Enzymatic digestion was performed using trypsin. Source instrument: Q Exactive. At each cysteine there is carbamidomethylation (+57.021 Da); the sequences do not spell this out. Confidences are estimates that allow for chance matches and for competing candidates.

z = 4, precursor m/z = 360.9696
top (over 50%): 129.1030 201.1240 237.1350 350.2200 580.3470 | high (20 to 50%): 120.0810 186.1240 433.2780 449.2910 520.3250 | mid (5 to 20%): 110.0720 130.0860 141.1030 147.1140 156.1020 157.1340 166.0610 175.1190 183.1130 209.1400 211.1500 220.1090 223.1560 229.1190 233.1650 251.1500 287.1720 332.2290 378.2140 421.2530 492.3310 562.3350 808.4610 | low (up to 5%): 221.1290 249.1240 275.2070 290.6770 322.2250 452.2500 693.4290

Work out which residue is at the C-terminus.
The residue is lysine (K).

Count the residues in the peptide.
13 residues long.

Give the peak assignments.
147.1140 y1, 275.2070 y2, 332.2290 y3, 433.2780 y4, 580.3470 y5, 290.6770 y5^2, 693.4290 y6, 808.4610 y7, 237.1350 b2, 350.2200 b3, 449.2910 b4, 520.3250 b5, 129.1030 y1-18, 130.0860 y1-17, 562.3350 y5-18, 209.1400 a2, 322.2250 a3, 492.3310 a5, 186.1240 int GK, 201.1240 int ID-28, 221.1290 int FT-28, 223.1560 int HL-28, 229.1190 int ID, 249.1240 int FT, 251.1500 int HL, 287.1720 int TGK, 110.0720 H immonium, 120.0810 F immonium

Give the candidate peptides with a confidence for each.
VHLVAIDIFTGKK
Assignment confidence: 0.99
Next best: n/a

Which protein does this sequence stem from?
Eukaryotic translation initiation factor 5A (tif-51, P38672), residues 63 to 75.